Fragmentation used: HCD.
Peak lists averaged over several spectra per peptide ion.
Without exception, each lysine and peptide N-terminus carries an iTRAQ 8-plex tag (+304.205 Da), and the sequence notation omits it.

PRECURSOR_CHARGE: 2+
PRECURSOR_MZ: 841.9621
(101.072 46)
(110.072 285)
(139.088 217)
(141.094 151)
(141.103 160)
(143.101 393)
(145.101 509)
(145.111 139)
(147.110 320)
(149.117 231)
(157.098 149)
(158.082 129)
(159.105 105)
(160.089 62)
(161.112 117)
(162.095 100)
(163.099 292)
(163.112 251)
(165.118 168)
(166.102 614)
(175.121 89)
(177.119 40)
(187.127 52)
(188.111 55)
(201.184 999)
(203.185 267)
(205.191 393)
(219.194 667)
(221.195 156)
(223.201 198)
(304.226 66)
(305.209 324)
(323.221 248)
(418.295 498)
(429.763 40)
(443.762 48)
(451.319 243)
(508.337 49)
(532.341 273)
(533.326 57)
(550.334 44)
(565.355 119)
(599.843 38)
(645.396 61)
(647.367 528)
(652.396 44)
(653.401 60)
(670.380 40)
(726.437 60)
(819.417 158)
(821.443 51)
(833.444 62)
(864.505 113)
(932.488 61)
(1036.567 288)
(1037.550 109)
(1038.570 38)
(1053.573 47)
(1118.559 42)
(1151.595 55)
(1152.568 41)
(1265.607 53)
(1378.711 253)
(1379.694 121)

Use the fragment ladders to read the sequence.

Charge 2+ and m/z 841.9621 put the neutral mass of the precursor at 1681.910 Da.

Reading the y ions from the C-terminus, with water plus a proton (19.018) as the start:
y1 451.319: +432.301 = K(+304.21)
y2 565.355: +114.036 = N
y ion 864.505: +299.150 = possibly L/I + W (order not shown)
y ion 1036.567: +172.062 = possibly D + G (order not shown)
y ion 1151.595: +115.028 = tentatively D
Going from the last y ion to the whole peptide (MH+): 531.32 = possibly L/I + N, or Q + V, after taking off the terminal +304.21 (order not shown)

b ladder, starting at 1.007 for a proton, read from the N-terminus:
b1 418.295: +417.288 = L/I with the terminal +304.21
b2 532.341: +114.046 = N
b3 647.367: +115.026 = tentatively D
b5 819.417: +172.050 = possibly D + G (order not shown)
b6 932.488: +113.071 = L/I
b ion 1118.559: +186.071 = possibly W, or A + D, or E + G (order not shown)
Step from the final b ion to the whole peptide (MH+ - H2O): 546.35 = possibly K(+304.21) + N (order not shown)

Sequence with mass gaps: LN<gap 115.026><gap 172.050>L<gap 186.071>NK. Mass does not tell L from I, so L stands for either.

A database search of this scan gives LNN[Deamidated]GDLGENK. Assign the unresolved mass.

115.026: N[Deamidated], 115.027 by calculation
172.050: GD, 172.048 by calculation
186.071: GE, 186.064 by calculation
The whole peptide comes to 1681.910 Da, against 1681.910 measured.

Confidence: 99%
Matched peaks: 305.209 = cleaved tag; 418.295 = b1; 451.319 = y1; 532.341 = b2; 565.355 = y2; 647.367 = b3; 819.417 = b5; 833.444 = prec-NH3^2; 864.505 = y5; 932.488 = b6; 1036.567 = y7; 1118.559 = b8; 1151.595 = y8; 1265.607 = y9